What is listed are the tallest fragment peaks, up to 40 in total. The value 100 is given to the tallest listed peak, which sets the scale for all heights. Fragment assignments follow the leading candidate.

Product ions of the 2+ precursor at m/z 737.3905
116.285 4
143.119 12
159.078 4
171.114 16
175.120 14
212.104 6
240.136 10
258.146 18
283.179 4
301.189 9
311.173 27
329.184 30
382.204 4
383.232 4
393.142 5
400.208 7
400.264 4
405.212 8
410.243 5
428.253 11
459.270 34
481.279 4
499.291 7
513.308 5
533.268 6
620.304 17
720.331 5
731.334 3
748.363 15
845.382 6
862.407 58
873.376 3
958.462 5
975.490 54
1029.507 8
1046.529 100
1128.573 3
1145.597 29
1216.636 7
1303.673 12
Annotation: y1+ 175.120; y3+ 405.212; y4+ 533.268; y5+ 620.304; y6+ 748.363; y7+ 862.407; y8+ 975.490; y9+ 1046.529; y10+ 1145.597; y11+ 1216.636; y12+ 1303.673; b2+ 171.114; b3+ 258.146; b4+ 329.184; b5+ 428.253; b6+ 499.291; y6-NH3+ 731.334; y7-NH3+ 845.382; y8-NH3+ 958.462; y9-NH3+ 1029.507; y10-NH3+ 1128.573; b3-H2O+ 240.136; b4-H2O+ 311.173; b5-H2O+ 410.243; b6-H2O+ 481.279; a2+ 143.119; a4+ 301.189; internal AS 159.078
Peptide: VASAVALNQSQTER [99%]
Chemical formula: C60H104N20O23; Error: +5.5 ppm; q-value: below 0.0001; Protein match: ATP synthase subunit delta (atpH, A0A8S0W6C7); Location: 112-125; Taxon: Acididesulfobacillus acetoxydans; Precursor neutral mass: 1472.766 Da

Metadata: The sample was obtained from Acididesulfobacillus acetoxydans. Experimental condition: strain: DSM 29876; material: cells; medium: anoxic basal medium with glycerol and yeast extract; time: mid-exponential phase; treatment: nitrate as electron acceptor (20 mM nitrate). For digestion, trypsin was used. Spectra were acquired by HCD fragmentation; the instrument was Orbitrap Exploris 480.